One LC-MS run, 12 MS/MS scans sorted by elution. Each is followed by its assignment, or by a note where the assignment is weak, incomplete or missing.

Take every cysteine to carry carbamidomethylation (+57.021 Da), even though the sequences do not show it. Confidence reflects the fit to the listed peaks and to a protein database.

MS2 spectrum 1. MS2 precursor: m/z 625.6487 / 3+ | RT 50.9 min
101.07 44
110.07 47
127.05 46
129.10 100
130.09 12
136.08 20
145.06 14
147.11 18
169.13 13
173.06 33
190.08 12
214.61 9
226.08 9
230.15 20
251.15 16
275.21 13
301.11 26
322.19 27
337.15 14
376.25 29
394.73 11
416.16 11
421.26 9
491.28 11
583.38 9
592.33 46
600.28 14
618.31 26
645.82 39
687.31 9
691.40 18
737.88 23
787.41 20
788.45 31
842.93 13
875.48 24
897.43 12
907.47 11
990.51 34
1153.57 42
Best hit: GDQVALHYDSPVTDTKK at M+1 (confident, 99%)
Formula: C81H128N22O29
Fragment assignments: 129.10 [y1-H2O+] | 110.07 [immonium H] | 592.33 [y5+] | 101.07 [immonium Q] | 1153.57 [y10+] | 645.82 [y11++] | 990.51 [y9+] | 173.06 [b2+] | 788.45 [y7+] | 376.25 [y3+] | 322.19 [ALH internal] | 301.11 [b3+] | 875.48 [y8+] | 737.88 [y13++] | 787.41 [y14++] | 230.15 [TK internal] | 136.08 [immonium Y] | 147.11 [y1+] | 691.40 [y6+] | 251.15 [LH internal] | 145.06 [a2+] | 842.93 [y15-NH3++] | 275.21 [y2+] | 130.09 [y1-NH3+] | 416.16 [HYD internal] | 491.28 [y4+] | 394.73 [y7++] | 421.26 [VALH internal]

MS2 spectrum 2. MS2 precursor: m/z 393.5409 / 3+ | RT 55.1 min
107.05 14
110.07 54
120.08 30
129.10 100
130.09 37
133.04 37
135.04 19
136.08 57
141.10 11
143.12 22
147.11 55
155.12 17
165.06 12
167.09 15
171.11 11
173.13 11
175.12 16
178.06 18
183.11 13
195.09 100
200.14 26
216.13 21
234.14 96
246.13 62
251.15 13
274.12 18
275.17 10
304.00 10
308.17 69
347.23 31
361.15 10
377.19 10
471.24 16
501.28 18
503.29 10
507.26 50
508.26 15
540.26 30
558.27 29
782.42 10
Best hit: GHIYSLCISK at M+1 (confident, 99%)
Formula: C52H84N14O15S
Fragment assignments: 129.10 [y1-H2O+] | 195.09 [b2+] | 234.14 [y2+] | 308.17 [b3+] | 246.13 [LC-CO internal] | 136.08 [immonium Y] | 147.11 [y1+] | 110.07 [immonium H] | 507.26 [y4+] | 130.09 [y1-NH3+] | 133.04 [immonium C(cam)] | 347.23 [y3+] | 540.26 [b5-H2O+] | 558.27 [b5+] | 216.13 [y2-H2O+] | 274.12 [LC internal] | 471.24 [b4+] | 167.09 [a2+] | 251.15 [HI internal] | 361.15 [SLC internal]

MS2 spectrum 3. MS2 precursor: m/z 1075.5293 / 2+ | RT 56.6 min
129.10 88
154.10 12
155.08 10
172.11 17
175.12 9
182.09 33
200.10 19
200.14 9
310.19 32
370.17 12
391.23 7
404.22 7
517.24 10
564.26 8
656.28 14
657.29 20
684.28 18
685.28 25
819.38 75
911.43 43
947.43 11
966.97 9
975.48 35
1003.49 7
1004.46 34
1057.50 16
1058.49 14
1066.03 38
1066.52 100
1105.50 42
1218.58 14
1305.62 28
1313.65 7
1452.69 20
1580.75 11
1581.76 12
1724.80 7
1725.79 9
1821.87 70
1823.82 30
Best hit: QAKPGSGAFSLTGQPSACGTAR at M+1 (confident, 99%)
Formula: C89H145N29O31S
Fragment assignments: 1066.52 [parent-NH3++] | 819.38 [y8+] | 1821.87 [y19+] | 911.43 [y19++] | 1105.50 [y11+] | 1066.03 [parent-H2O++] | 975.48 [y20++] | 1004.46 [y10+] | 182.09 [b2-H2O+] | 310.19 [b3-H2O+] | 1305.62 [y13+] | 1452.69 [y14+] | 200.10 [b2+] | 172.11 [a2+] | 1218.58 [y12+] | 1581.76 [y16+ isotope] | 370.17 [GQPS internal] | 947.43 [y9+] | 1580.75 [y16+] | 155.08 [PG internal] | 517.24 [PGSGAF internal] | 175.12 [y1+] | 966.97 [y20-NH3++] | 200.14 [AK internal] | 1725.79 [y18+ isotope] | 564.26 [y5+] | 404.22 [y4+] | 1313.65 [b14-NH3+] | 1724.80 [y18+]

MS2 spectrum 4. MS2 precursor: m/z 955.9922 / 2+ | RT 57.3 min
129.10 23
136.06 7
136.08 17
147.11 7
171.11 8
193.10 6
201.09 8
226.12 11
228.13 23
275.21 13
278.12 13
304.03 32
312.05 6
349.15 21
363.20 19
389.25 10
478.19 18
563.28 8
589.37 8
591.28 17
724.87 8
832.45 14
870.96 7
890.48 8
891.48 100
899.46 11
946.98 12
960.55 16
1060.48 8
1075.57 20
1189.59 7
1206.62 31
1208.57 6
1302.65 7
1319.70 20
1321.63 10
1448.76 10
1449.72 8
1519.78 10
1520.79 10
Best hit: IGGYAEIMDKNESLNKK at M+1 (confident, 99%)
Formula: C82H136N22O28S
Fragment assignments: 1206.62 [y10+] | 129.10 [y1-H2O+] | 228.13 [b3+] | 349.15 [GGYA internal] | 1075.57 [y9+] | 1319.70 [y11+] | 591.28 [b6+] | 136.08 [immonium Y] | 960.55 [y8+] | 832.45 [y7+] | 275.21 [y2+] | 278.12 [GGY internal] | 946.98 [parent-NH3++] | 389.25 [y3+] | 1448.76 [y12+] | 1520.79 [y13+ isotope] | 1519.78 [y13+] | 724.87 [y12++] | 589.37 [y5+] | 563.28 [a6+] | 171.11 [b2+] | 201.09 [AE internal] | 1189.59 [y10-NH3+] | 147.11 [y1+]

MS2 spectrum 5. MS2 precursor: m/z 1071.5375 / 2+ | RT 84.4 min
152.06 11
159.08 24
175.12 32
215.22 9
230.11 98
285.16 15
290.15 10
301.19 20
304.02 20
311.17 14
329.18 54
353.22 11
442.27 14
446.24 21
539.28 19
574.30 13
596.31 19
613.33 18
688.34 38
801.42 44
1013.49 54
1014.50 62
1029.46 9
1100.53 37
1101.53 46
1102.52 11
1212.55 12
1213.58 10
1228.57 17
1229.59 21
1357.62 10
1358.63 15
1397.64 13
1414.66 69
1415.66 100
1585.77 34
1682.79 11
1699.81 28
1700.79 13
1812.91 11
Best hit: SAAVLNGIGEQ(+0.98)SPDINQGVDR at M+1 (tentative, 50%); or SAAVLNGIGEQSPDINQGVDR at M+2 (tentative, 40%)
Either deamidation, or the instrument picked a heavier isotope.
Fragment assignments for the leading candidate: 1415.66 [y13+] | 230.11 [b3+] | 1014.50 [y9+ isotope] | 329.18 [b4+] | 1013.49 [y9+] | 1101.53 [y10+ isotope] | 801.42 [y7+] | 688.34 [y6+] | 1100.53 [y10+] | 1585.77 [y15+] | 175.12 [y1+] | 1699.81 [y16+] | 159.08 [b2+] | 1229.59 [y11+] | 446.24 [y4+] | 301.19 [a4+] | 596.31 [b7-NH3+] | 539.28 [b6-NH3+] | 613.33 [b7+] | 1358.63 [y12+] | 285.16 [LNG internal] | 442.27 [b5+] | 311.17 [b4-H2O+] | 1397.64 [y13-H2O+] | 574.30 [y5+] | 1212.55 [y11-NH3+] | 1682.79 [y16-NH3+] | 290.15 [y2+]

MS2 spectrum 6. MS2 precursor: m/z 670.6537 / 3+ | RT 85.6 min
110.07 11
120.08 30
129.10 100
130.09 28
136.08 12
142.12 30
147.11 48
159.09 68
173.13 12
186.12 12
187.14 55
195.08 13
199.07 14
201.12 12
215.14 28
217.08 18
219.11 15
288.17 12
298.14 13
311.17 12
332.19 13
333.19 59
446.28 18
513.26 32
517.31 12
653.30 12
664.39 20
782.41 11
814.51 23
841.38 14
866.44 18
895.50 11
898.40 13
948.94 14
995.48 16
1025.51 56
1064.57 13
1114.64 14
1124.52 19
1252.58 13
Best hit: ITNAN(+0.98)DKQEESDFALWK (fairly confident, 95%)
Formula: C88H132N22O32
Fragment assignments: 129.10 [y1-H2O+] | 159.09 [immonium W] | 333.19 [y2+] | 187.14 [a2+] | 147.11 [y1+] | 120.08 [immonium F] | 215.14 [b2+] | 130.09 [y1-NH3+] | 664.39 [y5+] | 1124.52 [y9+] | 446.28 [y3+] | 866.44 [y7+] | 217.08 [ES internal] | 995.48 [y8+] | 219.11 [FA internal] | 948.94 [y16++] | 199.07 [ES-H2O internal] | 841.38 [y14++] | 898.40 [y15++] | 1252.58 [y10+] | 332.19 [FAL internal] | 517.31 [y4+] | 311.17 [b3-H2O+]

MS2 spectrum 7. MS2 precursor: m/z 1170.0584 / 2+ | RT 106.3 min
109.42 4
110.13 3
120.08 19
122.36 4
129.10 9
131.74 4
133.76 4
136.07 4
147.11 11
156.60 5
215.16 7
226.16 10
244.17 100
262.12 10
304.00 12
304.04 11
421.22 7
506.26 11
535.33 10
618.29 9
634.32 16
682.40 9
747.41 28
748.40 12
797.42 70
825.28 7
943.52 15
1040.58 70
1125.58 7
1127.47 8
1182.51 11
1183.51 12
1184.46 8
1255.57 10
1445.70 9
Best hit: ATFNSDGSLSGM(+15.99)NPPVLQFDPK at M+1 (fairly confident, 90%)
Formula: C102H156N26O35S
Fragment assignments: 244.17 [y2+] | 1040.58 [y9+] | 747.41 [y6+] | 120.08 [immonium F] | 634.32 [y5+] | 943.52 [y8+] | 147.11 [y1+] | 506.26 [y4+] | 262.12 [FN internal] | 535.33 [PPVLQ internal] | 226.16 [y2-H2O+] | 1445.70 [y13+] | 129.10 [y1-H2O+] | 682.40 [PPVLQF internal]

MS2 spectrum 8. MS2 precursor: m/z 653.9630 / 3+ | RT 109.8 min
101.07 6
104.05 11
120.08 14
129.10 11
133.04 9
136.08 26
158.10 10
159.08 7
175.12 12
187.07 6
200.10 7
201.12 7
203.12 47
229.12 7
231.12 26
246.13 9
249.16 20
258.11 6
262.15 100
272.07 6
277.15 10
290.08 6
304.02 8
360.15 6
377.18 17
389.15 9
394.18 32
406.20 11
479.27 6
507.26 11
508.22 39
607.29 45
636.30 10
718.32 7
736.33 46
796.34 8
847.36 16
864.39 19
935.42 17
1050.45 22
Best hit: MVYIECIDAQEVMDSR at M+1 (confident, 99%)
Formula: C81H131N21O29S3
Fragment assignments: 262.15 [y2+] | 203.12 [a2+] | 736.33 [y6+] | 607.29 [y5+] | 508.22 [y4+] | 394.18 [b3+] | 231.12 [b2+] | 136.08 [immonium Y] | 1050.45 [y9+] | 249.16 [YI-CO internal] | 864.39 [y7+] | 377.18 [y3+] | 935.42 [y8+] | 847.36 [y7-NH3+] | 175.12 [y1+] | 507.26 [b4+] | 104.05 [immonium M] | 406.20 [YIE internal] | 277.15 [YI internal] | 636.30 [b5+] | 133.04 [immonium C(cam)] | 389.15 [CID internal] | 796.34 [b6+] | 229.12 [ID internal] | 159.08 [DA-CO internal] | 201.12 [ID-CO internal] | 718.32 [y6-H2O+] | 200.10 [AQ internal] | 290.08 [EC internal] | 272.07 [EC-H2O internal] | 101.07 [immonium Q] | 258.11 [QE internal] | 479.27 [a4+] | 360.15 [y3-NH3+] | 187.07 [DA internal]

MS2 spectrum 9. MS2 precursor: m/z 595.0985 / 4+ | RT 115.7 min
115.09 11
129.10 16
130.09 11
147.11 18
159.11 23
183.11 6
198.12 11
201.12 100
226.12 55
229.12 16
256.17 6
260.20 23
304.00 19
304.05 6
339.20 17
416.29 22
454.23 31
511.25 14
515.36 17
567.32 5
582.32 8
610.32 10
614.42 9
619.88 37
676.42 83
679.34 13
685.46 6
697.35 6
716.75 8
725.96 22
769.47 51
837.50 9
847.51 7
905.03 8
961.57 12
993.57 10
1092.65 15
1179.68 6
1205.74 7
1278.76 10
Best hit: DLPQLDGVSVLNRPSVAVVGVIK at M+2 (confident, 99%)
Formula: C106H183N29O32
Fragment assignments: 201.12 [a2+] | 676.42 [y13++] | 226.12 [PQ internal] | 769.47 [y15++] | 619.88 [y12++] | 454.23 [b4+] | 260.20 [y2+] | 416.29 [y4+] | 725.96 [y14++] | 147.11 [y1+] | 339.20 [LPQ internal] | 515.36 [y5+] | 229.12 [b2+] | 129.10 [y1-H2O+] | 511.25 [PQLDG internal] | 961.57 [y19++] | 130.09 [y1-NH3+] | 198.12 [PQ-CO internal] | 610.32 [PQLDGV internal] | 614.42 [y6+] | 905.03 [y18++] | 847.51 [y17++] | 256.17 [VVG internal] | 685.46 [y7+] | 567.32 [b5+]

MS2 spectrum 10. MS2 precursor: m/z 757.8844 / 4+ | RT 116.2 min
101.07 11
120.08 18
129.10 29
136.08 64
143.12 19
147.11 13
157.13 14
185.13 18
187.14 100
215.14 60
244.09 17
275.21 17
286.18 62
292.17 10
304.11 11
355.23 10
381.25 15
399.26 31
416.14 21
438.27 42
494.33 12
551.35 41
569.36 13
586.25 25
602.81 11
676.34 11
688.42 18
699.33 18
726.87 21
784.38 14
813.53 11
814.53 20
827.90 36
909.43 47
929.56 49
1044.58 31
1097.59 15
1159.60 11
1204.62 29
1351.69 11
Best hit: TIALLGLGDQDIYSDTFCN(+0.98)GIAHIYKK at M+1 (fairly confident, 90%)
Formula: C136H211N33O43S
Fragment assignments: 187.14 [a2+] | 136.08 [immonium Y] | 286.18 [b3+] | 215.14 [b2+] | 929.56 [y8+] | 909.43 [y15++] | 438.27 [y3+] | 551.35 [y4+] | 827.90 [y14++] | 1044.58 [y9+] | 399.26 [b4+] | 129.10 [y1-H2O+] | 1204.62 [y10+] | 726.87 [y12++] | 416.14 [GDQD internal] | 688.42 [y5+] | 185.13 [IA internal] | 120.08 [immonium F] | 244.09 [DQ internal] | 275.21 [y2+] | 381.25 [b4-H2O+] | 1097.59 [b11+] | 157.13 [IA-CO internal] | 784.38 [y13++] | 147.11 [y1+] | 569.36 [b6+] | 494.33 [b5-H2O+] | 676.34 [y11++] | 1351.69 [y11+] | 304.11 [SDT internal] | 101.07 [immonium Q] | 602.81 [y10++] | 292.17 [YK internal] | 355.23 [ALLG internal]

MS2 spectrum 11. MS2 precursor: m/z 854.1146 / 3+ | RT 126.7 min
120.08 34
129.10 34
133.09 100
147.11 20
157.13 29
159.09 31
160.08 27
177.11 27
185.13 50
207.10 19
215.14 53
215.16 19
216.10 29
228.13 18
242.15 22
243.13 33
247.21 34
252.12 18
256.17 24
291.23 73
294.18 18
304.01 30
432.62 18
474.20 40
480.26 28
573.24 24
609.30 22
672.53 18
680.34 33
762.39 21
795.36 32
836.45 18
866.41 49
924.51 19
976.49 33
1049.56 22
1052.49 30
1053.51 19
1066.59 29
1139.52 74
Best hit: IAALNTPLSQGIIQSWADAEWFK at M+1 (confident, 99%)
Formula: C119H179N29O34
Fragment assignments: 1139.52 [y9+] | 185.13 [b2+] | 866.41 [y7+] | 129.10 [y1-H2O+] | 120.08 [immonium F] | 680.34 [y5+] | 795.36 [y6+] | 159.09 [immonium W] | 1052.49 [y8+] | 1066.59 [b11+] | 216.10 [NT internal] | 157.13 [a2+] | 480.26 [y3+] | 256.17 [b3+] | 1049.56 [b11-NH3+] | 609.30 [y4+] | 242.15 [IQ internal] | 147.11 [y1+] | 294.18 [y2+] | 228.13 [LN internal]

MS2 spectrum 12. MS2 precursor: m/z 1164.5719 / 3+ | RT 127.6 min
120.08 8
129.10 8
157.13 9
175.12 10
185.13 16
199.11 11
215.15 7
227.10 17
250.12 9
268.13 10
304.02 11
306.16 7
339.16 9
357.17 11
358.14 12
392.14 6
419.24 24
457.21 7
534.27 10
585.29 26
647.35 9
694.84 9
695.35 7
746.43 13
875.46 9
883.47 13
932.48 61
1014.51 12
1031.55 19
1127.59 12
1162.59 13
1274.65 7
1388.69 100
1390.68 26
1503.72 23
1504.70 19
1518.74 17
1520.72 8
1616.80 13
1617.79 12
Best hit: ALMNKPEVMLFDEPTSALDPEMVGEVLDLMR at M+1 (confident, 99%)
Formula: C152H248N36O49S4
Fragment assignments: 1388.69 [y12+] | 932.48 [y8+] | 585.29 [PTSALD internal] | 419.24 [y3+] | 1503.72 [y13+] | 1031.55 [y9+] | 227.10 [PE internal] | 1518.74 [b13+] | 185.13 [b2+] | 1162.59 [y10+] | 883.47 [b8+] | 746.43 [y6+] | 1616.80 [y14+] | 1014.51 [b9+] | 358.14 [PEM internal] | 1127.59 [b10+] | 199.11 [PT internal] | 357.17 [PTSA internal] | 534.27 [y4+] | 175.12 [y1+] | 157.13 [a2+] | 647.35 [y5+] | 694.84 [y12++] | 875.46 [y7+] | 120.08 [immonium F] | 457.21 [PEVM internal] | 695.35 [b12++] | 1274.65 [b11+] | 306.16 [y2+] | 392.14 [FDE internal]

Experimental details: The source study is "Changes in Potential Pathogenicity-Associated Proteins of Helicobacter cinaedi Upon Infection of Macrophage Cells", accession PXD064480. Taxonomy: Helicobacter cinaedi CCUG 18818 = ATCC BAA-847. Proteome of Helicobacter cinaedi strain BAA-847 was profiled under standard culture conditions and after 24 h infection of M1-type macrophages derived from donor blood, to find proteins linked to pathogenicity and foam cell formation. Experimental condition: strain: ATCC BAA-847. Digestion: trypsin. Data acquired on Q Exactive HF.